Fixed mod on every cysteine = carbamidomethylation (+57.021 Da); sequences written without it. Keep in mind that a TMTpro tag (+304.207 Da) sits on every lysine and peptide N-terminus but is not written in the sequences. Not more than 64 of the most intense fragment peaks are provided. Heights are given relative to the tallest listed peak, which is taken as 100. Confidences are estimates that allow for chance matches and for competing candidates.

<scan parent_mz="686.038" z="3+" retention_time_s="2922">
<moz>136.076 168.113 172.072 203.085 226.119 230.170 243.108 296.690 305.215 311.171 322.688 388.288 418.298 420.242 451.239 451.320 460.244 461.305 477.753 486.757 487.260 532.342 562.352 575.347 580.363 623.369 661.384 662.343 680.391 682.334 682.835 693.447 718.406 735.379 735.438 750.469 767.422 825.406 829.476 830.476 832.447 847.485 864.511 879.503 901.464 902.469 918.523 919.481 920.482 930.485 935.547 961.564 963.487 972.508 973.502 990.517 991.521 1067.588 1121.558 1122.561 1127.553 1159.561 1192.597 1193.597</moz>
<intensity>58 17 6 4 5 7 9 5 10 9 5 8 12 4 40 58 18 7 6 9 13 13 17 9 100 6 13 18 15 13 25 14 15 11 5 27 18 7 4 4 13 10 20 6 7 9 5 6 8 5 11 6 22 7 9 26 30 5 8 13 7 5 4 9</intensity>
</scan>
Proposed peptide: LNEGNSAMANGIEK, firm, 99%
Modified residues: only the fixed ones; Chemical formula: C74[13C]14H148N20[15N]4O29S; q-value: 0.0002; Taxon: Mus musculus
Peak identities: 580.363 y2; 451.320 y1; 991.521 b7 isotope; 750.469 y4; 990.517 b7; 864.511 y5; 562.352 y2-H2O; 718.406 b4; 693.447 y3; 661.384 b3; 532.342 b2; 832.447 b5; 418.298 b1; 935.547 y6; 847.485 y5-NH3; 305.215 tag ion; 243.108 int ANG; 1121.558 b8; 901.464 b6-H2O; 972.508 b7-H2O; 919.481 b6; 172.072 int GN; 918.523 y6-NH3; 203.085 int AM; 1192.597 b9

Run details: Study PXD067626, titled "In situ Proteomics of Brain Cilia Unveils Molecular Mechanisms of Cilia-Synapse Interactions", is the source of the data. Organism(s): Mus musculus. Experimental condition: extract: streptavidin-enriched biotinylated proteins; fraction: fraction 5. The digesting enzyme was trypsin. Frag. method: HCD.